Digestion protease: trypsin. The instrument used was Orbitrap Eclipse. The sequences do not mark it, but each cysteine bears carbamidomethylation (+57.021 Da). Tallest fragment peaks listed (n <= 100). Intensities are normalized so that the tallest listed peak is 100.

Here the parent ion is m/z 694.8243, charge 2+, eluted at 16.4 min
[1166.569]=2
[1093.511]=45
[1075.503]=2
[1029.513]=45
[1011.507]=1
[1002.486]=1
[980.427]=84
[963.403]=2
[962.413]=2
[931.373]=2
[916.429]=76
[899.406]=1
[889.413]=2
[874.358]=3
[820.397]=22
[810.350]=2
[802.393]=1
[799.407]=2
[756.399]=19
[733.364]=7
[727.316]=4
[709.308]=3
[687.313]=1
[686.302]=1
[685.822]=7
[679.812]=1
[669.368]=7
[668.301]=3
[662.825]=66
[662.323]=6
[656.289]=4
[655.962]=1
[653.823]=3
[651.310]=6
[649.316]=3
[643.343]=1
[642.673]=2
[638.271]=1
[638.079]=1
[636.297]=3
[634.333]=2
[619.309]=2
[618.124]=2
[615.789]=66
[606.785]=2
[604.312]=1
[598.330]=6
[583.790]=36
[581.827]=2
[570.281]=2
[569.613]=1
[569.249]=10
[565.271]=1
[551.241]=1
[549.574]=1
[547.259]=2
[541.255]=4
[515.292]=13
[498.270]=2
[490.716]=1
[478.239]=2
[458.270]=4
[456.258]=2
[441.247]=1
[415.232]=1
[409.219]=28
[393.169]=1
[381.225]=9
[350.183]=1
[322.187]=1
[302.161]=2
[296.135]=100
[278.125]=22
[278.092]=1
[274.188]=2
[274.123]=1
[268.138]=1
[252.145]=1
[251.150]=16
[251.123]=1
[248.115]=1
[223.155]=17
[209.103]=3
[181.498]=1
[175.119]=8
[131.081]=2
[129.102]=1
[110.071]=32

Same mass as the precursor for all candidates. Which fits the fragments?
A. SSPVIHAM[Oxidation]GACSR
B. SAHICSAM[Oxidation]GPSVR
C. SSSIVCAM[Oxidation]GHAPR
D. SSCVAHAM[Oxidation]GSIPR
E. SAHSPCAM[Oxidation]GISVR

B, sequence SAHICSAM[Oxidation]GPSVR.

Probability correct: 99%
Fragment assignments: 175.119 y1, 274.188 y2, 458.270 y4, 515.292 y5, 662.323 y6, 733.364 y7, 820.397 y8, 980.427 y9, 490.716 y9 2+, 1093.511 y10, 547.259 y10 2+, 615.789 y11 2+, 651.310 y12 2+, 296.135 b3, 409.219 b4, 569.249 b5, 727.316 b7, 874.358 b8, 931.373 b9, 441.247 y4-NH3, 498.270 y5-NH3, 598.330 y6-CH4SO, 669.368 y7-CH4SO, 756.399 y8-CH4SO, 802.393 y8-H2O, 916.429 y9-CH4SO, 962.413 y9-H2O, 963.403 y9-NH3, 1029.513 y10-CH4SO, 1075.503 y10-H2O, 1166.569 y11-CH4SO, 583.790 y11-CH4SO 2+, 606.785 y11-H2O 2+, 619.309 y12-CH4SO 2+, 278.125 b3-H2O, 551.241 b5-H2O, 638.271 b6-H2O, 709.308 b7-H2O, 810.350 b8-CH4SO, 131.081 a2, 268.138 a3, 381.225 a4, 541.255 a5, 662.825 p-CH4SO 2+, 685.822 p-H2O 2+, 686.302 p-NH3 2+, 209.103 int AH, 223.155 int HI-CO, 251.150 int HI, 274.123 int IC, 322.187 int AHI, 110.071 Imm-H